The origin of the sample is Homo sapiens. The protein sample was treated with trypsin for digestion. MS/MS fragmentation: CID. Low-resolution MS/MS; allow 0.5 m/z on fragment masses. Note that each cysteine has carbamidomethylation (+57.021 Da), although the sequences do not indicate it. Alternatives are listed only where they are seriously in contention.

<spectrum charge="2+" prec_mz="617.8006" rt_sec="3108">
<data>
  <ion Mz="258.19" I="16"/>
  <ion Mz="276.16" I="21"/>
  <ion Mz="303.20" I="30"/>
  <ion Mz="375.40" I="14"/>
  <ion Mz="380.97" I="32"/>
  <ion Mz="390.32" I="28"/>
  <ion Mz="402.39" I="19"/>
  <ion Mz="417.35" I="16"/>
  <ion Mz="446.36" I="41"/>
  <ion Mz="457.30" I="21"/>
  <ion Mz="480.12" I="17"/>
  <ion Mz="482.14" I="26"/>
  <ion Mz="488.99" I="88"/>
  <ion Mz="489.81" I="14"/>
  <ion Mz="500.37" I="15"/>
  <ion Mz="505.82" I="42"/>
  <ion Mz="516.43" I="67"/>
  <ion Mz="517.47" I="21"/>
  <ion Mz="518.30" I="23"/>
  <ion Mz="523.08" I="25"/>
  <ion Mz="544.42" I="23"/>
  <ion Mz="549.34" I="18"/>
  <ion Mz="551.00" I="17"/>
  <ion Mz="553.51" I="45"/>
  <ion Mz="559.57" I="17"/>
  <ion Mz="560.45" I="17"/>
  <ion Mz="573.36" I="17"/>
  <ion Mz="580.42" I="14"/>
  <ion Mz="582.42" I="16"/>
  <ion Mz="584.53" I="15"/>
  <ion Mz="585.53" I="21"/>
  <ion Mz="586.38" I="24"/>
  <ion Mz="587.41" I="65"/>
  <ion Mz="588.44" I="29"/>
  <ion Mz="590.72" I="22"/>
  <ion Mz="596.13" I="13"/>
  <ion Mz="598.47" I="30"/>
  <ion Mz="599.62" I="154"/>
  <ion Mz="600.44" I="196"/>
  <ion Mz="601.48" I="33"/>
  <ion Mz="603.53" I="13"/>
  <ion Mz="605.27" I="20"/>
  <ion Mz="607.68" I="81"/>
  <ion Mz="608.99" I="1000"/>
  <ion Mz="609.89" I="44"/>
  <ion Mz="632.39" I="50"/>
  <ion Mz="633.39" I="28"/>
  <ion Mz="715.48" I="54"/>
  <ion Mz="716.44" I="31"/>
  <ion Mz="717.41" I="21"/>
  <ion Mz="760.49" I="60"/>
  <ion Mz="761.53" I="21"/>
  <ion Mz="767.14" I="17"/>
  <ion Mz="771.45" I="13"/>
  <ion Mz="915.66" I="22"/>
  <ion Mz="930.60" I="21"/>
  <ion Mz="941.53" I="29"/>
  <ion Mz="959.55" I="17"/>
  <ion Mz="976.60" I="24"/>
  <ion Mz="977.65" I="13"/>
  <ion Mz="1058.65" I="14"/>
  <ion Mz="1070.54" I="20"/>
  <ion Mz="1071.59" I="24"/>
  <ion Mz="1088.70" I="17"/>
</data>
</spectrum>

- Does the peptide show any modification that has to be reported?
  Modifications to report: none.

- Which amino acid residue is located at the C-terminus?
  Lysine [K].

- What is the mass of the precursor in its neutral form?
  Using (m/z − 1.00728) × 2, the mass is 1233.587 Da.

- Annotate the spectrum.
  276.16 → y2
446.36 → y4
632.39 → y5
760.49 → y6
380.97 → y6^2+
976.60 → y8
488.99 → y8^2+
553.51 → y9^2+
457.30 → b4-18
586.38 → b5-17
941.53 → b8-18
1071.59 → b9-17
608.99 → parent-18^2+
761.53 → y6 13C
977.65 → y8 13C

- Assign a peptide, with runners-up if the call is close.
  EETDKWAVEK (99%)

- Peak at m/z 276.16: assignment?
  For m/z 276.16, the assignment is y2: the last 2 residues (EK), charge 1+.

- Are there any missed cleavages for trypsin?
  Yes, 1: after K5.